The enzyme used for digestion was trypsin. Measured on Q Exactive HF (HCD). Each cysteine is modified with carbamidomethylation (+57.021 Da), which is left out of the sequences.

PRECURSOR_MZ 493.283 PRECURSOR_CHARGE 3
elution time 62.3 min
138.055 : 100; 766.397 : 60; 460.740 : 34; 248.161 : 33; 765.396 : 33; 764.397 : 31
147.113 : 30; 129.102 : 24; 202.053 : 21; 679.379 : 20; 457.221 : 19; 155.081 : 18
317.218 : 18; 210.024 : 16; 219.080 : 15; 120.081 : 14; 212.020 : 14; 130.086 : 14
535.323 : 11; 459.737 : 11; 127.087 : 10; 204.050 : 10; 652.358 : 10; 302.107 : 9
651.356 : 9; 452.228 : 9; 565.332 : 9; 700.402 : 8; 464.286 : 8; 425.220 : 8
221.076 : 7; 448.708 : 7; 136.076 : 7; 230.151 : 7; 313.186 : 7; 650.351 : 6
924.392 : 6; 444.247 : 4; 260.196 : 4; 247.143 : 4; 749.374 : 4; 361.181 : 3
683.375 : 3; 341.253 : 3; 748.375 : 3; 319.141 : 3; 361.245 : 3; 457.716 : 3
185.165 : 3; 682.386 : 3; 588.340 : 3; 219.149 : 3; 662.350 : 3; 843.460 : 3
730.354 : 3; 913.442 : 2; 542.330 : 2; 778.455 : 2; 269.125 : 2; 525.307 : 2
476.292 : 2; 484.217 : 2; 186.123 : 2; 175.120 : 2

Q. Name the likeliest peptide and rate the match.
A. {"KLVSNTGVNGFLTK": "near certain, 99%"}

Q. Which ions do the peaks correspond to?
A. 120.081 immonium F, 129.102 y1-H2O, 130.086 y1-NH3, 147.113 y1, 230.151 y2-H2O, 248.161 y2, 313.186 b6-H2O^2+, 319.141 internal NGF, 341.253 b3, 361.245 y3, 525.307 b5-NH3, 542.330 b5, 565.332 y5, 662.350 y6-NH3, 679.379 y6, 682.386 b7-H2O, 683.375 b7-NH3, 700.402 b7
Probably mixed in: AM(+15.99)NDAFGIK [z=2] - 219.080 b2, 260.196 y2, 317.218 y3, 464.286 y4, 535.323 y5, 650.351 y6, 764.397 y7